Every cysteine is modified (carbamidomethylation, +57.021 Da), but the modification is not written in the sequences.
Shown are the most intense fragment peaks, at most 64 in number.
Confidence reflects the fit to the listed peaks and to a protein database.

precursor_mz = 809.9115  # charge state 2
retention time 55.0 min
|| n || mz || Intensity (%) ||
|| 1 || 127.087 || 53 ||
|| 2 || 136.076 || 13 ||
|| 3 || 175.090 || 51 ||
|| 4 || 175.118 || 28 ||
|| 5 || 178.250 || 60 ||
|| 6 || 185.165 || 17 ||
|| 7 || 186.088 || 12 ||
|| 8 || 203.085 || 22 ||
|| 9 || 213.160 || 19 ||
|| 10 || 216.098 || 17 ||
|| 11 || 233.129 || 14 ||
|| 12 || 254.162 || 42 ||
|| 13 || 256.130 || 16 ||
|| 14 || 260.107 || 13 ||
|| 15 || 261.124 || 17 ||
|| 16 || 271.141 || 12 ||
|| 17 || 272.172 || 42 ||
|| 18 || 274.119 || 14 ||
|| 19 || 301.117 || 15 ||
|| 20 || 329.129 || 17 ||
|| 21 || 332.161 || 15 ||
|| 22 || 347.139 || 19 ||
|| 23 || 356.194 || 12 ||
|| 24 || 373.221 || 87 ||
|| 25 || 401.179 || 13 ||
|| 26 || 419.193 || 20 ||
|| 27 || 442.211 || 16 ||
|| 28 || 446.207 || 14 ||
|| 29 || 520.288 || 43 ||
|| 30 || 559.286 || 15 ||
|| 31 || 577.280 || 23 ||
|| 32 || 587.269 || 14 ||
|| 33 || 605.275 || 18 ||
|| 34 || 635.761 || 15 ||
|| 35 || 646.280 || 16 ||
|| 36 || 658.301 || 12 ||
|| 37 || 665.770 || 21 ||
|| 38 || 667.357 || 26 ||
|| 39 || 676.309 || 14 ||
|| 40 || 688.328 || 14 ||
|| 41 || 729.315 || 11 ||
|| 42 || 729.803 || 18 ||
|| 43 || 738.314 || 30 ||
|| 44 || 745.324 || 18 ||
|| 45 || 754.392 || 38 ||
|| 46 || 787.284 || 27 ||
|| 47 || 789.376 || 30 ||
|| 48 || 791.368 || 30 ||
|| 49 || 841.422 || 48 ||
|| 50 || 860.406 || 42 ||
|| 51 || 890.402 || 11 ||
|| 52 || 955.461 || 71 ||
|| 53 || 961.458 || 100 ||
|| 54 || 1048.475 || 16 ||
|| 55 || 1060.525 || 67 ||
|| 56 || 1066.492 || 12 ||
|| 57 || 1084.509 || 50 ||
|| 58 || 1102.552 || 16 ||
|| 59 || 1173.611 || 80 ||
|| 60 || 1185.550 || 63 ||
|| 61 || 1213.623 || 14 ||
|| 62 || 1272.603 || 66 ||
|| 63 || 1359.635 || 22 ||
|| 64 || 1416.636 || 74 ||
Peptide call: GGTMVLVTATASEEPR (prob. 99%)
Modifications: none
Calculated mass: 1617.8032 Da
Precursor error: +3.2 ppm
Intensity explained: 29%
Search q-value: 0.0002
Measured neutral mass: 1617.808 Da
Specificity: one end was not made by the enzyme
Matched peaks:
y(9): 961.458
y(11): 1173.611
y(10): 1060.525
y(2): 272.172
y(2)-18: 254.162
y(8): 860.406
y(7): 789.376
y(1): 175.118
b(4): 347.139
b(3): 216.098
b(4)-18: 329.129
internal TMV: 332.161
b(6): 559.286
b(5): 446.207
y(6): 688.328

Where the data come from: The sample was taken from Moorella thermoacetica ATCC 39073. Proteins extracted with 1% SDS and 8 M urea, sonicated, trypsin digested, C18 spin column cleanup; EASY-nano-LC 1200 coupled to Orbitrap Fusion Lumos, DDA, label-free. The protease here was trypsin. For these measurements the instrument was Orbitrap Fusion Lumos and fragmentation was done by HCD.